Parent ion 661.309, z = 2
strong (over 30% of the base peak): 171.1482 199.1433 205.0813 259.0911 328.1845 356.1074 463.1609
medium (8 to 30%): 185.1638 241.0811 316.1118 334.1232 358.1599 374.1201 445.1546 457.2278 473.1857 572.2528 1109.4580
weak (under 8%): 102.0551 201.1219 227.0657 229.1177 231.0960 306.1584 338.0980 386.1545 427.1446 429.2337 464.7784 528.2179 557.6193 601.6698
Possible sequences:
- IVDDEVVMDMR | 0.90
Chemical formula: C54H92N14O20S2
Calculated mass: 1320.6054 Da
Matched intensity: 16%
Bond coverage: 4 of 10
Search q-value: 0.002
From protein: ATP-dependent DNA helicase RRM3 (RRM3, P38766)
Location: 552-562
Species: Saccharomyces cerevisiae
Neutral mass: 1320.603 Da
Residues the ladder does not order: I1-V2, D4-E5, V6-D9, M10-R11
Assigned peaks: y2 = 306.1584; y9 = 1109.4580; b3 = 328.1845; b5 = 572.2528; a2 = 185.1638; imm E = 102.0551

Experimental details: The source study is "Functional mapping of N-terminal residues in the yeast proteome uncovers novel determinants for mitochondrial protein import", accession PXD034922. The sample was obtained from Saccharomyces cerevisiae. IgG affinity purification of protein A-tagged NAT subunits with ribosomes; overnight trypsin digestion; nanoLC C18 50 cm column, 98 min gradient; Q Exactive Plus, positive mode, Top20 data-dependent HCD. Experimental condition: strain: BY4741; material: cells; genotype: MAK3-protein A tagged; treatment: bait Mak3p (NatC); extract: IgG affinity purification of translating ribosomes (sel-TRAP). Proteolysis was carried out with trypsin. Precursor fragmentation: HCD.